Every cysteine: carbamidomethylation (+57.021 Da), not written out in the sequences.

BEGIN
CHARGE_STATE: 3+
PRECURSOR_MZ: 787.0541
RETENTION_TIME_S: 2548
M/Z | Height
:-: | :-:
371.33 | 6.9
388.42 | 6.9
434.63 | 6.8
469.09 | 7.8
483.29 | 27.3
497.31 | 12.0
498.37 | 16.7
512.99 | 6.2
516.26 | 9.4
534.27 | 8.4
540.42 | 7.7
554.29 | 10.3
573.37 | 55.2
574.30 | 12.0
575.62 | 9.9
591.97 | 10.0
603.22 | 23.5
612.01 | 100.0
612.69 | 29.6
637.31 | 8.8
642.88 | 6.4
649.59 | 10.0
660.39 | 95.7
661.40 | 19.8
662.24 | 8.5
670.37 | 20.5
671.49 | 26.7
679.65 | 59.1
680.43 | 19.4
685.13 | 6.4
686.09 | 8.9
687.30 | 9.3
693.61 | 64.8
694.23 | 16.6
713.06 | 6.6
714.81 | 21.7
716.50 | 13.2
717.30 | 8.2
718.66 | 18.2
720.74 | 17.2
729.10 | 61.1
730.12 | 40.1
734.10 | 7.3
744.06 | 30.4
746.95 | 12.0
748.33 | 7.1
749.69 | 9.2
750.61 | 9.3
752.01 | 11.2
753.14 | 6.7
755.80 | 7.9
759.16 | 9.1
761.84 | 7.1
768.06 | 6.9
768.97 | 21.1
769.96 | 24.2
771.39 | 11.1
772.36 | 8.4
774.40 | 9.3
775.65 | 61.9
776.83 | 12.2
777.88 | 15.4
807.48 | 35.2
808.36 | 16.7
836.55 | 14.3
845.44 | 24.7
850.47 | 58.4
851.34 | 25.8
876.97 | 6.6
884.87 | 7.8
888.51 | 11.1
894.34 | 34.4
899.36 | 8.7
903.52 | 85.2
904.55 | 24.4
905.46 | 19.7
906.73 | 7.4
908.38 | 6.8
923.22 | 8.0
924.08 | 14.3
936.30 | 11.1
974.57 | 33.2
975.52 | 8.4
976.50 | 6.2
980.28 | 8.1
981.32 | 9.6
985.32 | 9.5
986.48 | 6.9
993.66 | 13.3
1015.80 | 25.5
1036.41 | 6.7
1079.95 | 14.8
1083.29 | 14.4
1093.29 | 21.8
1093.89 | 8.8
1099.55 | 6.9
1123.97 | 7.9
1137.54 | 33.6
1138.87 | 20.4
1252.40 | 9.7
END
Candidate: LSEAIRHWNDYANESGQNVR
Conf.: 50%
Close rivals: LSEALRHWNDYANESGQNVR [50%]
Measured neutral mass: 2358.140 Da
Peak identities under the best match: 371.33 y3-NH3; 388.42 y3; 497.31 b8²⁺ or b5-NH3; 498.37 y4-H2O; 516.26 y4; 554.29 b9²⁺; 573.37 y5; 574.30 y5 13C; 612.01 b10²⁺; 660.39 y6; 661.40 y6 13C; 670.37 b6; 693.61 b11²⁺; 729.10 b12²⁺; 768.06 y13-H2O²⁺; 771.39 y7-H2O; 807.48 b7; 808.36 b7 13C; 845.44 y14²⁺; 850.47 b14²⁺; 894.34 b15²⁺; 903.52 y8; 904.55 y8 13C; 974.57 y9; 980.28 y16²⁺; 993.66 b8; 1015.80 y17²⁺; 1079.95 y18²⁺; 1093.29 b19²⁺; 1137.54 y10

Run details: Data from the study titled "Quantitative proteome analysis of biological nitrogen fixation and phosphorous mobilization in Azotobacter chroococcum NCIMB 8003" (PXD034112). Cells washed in phosphate buffer, sonicated, proteins precipitated with 2D Clean-Up kit, resuspended in urea buffer; label-free LC-MS/MS on Orbitrap Fusion. Sample details: organism: Azotobacter chroococcum; strain: NCIMB 8003; material: cells. For digestion, trypsin was used. The fragmentation method was CID, and the measurements were made on Orbitrap Fusion. Low-resolution MS/MS; allow 0.5 m/z on fragment masses.